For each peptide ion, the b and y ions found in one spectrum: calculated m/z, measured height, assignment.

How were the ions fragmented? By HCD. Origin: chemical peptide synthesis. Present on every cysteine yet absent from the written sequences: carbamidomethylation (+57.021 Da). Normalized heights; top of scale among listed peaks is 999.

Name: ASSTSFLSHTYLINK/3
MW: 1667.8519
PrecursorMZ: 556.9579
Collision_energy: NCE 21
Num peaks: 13
131.081 160 y2++
159.076 290 b2
261.156 20 y2
347.156 10 b4
488.267 30 y8++
544.809 40 y9++
618.343 110 y10++
661.859 250 y11++
712.383 240 y12++
751.435 10 y6
755.899 999 y13++
799.415 220 y14++
975.526 10 y8

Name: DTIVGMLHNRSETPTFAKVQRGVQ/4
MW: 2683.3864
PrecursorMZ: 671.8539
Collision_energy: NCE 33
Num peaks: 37
147.076 567 y1
217.082 770 b2
246.145 27 y2
330.166 405 b3
343.701 27 y6++
407.748 216 y7++
429.234 54 b4
443.267 122 y8++
459.267 81 y4
486.256 27 b5
516.801 122 y9++
567.325 13 y10++
587.326 310 y5
606.659 40 y16+++
615.851 243 y11++
652.345 149 y17+++
666.375 122 y12++
667.007 40 b18+++
677.333 54 b12++
686.394 567 y6
690.040 122 y18+++
727.856 27 b13++
733.720 95 y19+++
752.727 999 y20+++
774.412 40 y14++
785.750 742 y21+++
814.489 297 y7
823.445 149 y22+++
826.907 27 b15++
885.526 216 y8
909.484 67 y16++
978.014 108 y17++
1032.595 81 y9
1034.556 54 y18++
1128.587 54 y20++
1133.643 40 y10
1230.695 40 y11

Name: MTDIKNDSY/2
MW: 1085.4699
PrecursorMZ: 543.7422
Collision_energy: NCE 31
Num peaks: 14
182.081 659 y1
233.095 569 b2
269.113 160 y2
348.122 350 b3
409.689 40 b7++
461.206 90 b4
498.183 50 y4
626.278 969 y5
703.344 60 b6
739.362 619 y6
818.371 160 b7
854.389 999 y7
905.403 160 b8
955.437 809 y8